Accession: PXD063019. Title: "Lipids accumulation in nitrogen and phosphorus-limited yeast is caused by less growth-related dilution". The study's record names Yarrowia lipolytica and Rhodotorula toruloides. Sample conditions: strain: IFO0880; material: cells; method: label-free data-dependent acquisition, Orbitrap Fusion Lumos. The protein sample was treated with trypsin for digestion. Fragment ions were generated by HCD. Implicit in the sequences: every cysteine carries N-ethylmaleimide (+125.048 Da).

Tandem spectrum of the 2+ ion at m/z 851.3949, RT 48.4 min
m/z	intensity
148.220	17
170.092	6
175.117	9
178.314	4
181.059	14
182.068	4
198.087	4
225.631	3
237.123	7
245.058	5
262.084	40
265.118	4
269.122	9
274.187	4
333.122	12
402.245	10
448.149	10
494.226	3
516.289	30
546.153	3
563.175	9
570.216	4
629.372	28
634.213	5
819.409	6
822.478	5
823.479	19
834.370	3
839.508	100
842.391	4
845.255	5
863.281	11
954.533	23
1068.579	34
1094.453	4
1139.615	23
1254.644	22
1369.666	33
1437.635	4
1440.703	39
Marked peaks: 175.117 -> y1, 274.187 -> y2, 402.245 -> y3, 516.289 -> y4, 629.372 -> y5, 839.508 -> y7, 954.533 -> y8, 1068.579 -> y9, 1139.615 -> y10, 1254.644 -> y11, 1369.666 -> y12, 1440.703 -> y13, 262.084 -> b2, 333.122 -> b3, 448.149 -> b4, 563.175 -> b5, 634.213 -> b6, 863.281 -> b8, 822.478 -> y7-NH3, 198.087 -> b2-CH4SO, 245.058 -> b2-NH3, 269.122 -> b3-CH4SO, 546.153 -> b5-NH3, 570.216 -> b6-CH4SO, 842.391 -> prec-H2O++
Rank 1: NM[+15.9949]ADDANDPILNQVR - near certain, 99%
Formula: C68H112N22O27S; Precursor mass error: -2.1 ppm; Specificity: one end was not made by the enzyme; Residues whose order the peaks leave open: N1-M2, P9-I10